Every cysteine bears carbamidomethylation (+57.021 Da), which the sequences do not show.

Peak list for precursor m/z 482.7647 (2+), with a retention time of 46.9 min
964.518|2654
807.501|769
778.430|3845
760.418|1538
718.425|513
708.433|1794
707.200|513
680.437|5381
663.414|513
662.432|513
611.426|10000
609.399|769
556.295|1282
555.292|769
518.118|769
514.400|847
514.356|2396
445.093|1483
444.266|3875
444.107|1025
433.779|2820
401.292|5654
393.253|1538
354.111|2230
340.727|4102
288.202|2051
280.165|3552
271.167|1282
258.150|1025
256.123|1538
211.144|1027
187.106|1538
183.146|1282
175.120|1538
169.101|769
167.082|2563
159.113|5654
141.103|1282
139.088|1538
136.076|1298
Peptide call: SVS(+79.97)PIIIR
Confidence: confident
Next best: n/a
Modifications: phosphorylation on S3
Formula: C40H74N11O14P
Calculated mass: 963.5154 Da
Precursor mass error: -0.6 ppm
Explained intensity: 56%
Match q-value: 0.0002
Observed mass: 963.515 Da
Order not fixed by the main ion series: S1-V2, P4-I5
Fragment matches: 175.120 (y1) | 288.202 (y2) | 401.292 (y3) | 611.426 (y5) | 778.430 (y6) | 187.106 (b2) | 354.111 (b3) | 680.437 (y6-H3PO4) | 760.418 (y6-H2O) | 340.727 (y6-H3PO4^2) | 169.101 (b2-H2O) | 159.113 (a2) | 433.779 (p-H3PO4^2) | 211.144 (int. PI)

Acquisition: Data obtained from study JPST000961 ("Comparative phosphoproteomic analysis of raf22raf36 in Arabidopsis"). Derived from Arabidopsis thaliana. The proteins were cleaved with trypsin. Instrument | TripleTOF 5600.